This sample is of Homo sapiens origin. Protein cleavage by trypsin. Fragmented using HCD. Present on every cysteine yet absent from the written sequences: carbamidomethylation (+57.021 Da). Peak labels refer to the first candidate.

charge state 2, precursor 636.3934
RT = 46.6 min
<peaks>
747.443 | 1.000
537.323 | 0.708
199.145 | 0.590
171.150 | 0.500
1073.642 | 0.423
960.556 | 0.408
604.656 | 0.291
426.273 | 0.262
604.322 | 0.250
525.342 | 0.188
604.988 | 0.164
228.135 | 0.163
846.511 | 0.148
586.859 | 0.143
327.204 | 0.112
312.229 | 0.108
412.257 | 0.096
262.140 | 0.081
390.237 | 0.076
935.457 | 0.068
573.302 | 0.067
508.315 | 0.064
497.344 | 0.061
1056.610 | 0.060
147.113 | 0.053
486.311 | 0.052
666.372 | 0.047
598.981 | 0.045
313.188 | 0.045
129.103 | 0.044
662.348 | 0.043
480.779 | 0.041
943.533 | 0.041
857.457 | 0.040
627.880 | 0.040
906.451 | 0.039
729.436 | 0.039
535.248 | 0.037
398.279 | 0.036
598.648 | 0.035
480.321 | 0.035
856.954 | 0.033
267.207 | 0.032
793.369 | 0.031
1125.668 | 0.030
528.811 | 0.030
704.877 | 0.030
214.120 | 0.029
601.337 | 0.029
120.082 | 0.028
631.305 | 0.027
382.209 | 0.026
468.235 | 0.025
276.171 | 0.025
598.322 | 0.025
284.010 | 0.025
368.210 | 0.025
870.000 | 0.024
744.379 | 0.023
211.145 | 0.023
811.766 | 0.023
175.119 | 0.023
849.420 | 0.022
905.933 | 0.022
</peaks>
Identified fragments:
- y(1) +K, 147.113
- y(2) +D, 262.140
- y(3) +K, 390.237
- y(6) +PIF, 747.443
- y(7) +V, 846.511
- y(8) +N, 960.556
- y(8)++, 480.779
- y(9) +I, 1073.642
- y(9)++, 537.323
- y(10)++ +V, 586.859
- b(2) +VV, 199.145
- b(3) +I, 312.229
- b(4) +N, 426.273
- b(5) +V, 525.342
- b(10), 1125.668
- y(1)-H2O, 129.103
- y(6)-H2O, 729.436
- y(8)-NH3, 943.533
- y(9)-NH3, 1056.610
- y(9)-NH3++, 528.811
- b(5)-NH3, 508.315
- a(2), 171.150
- a(4), 398.279
- a(5), 497.344
- precursor-NH3++, 627.880
- internal-PI, 211.145
- internal-NV, 214.120
- internal-IN, 228.135
- internal-FK, 276.171
- internal-VIN, 327.204
- internal-PIFK, 486.311
- internal-PIFKD, 601.337
- Imm-F, 120.082
Plausible peptides:
- VVINVPIFKDK - 0.99
PTMs: none
Formula: C61H102N14O15
Calculated monoisotopic mass: 1270.7649 Da
Precursor mass error: +5.8 ppm
Explained intensity: 77%
Cleavages seen: 8 of 10
Protein: Glutamate--cysteine ligase catalytic subunit (GCLC, P48506)
Residues: 201-211
Protein's organism: Homo sapiens
Precursor neutral mass: 1270.772 Da
Order not shown by the fragments: P6-F8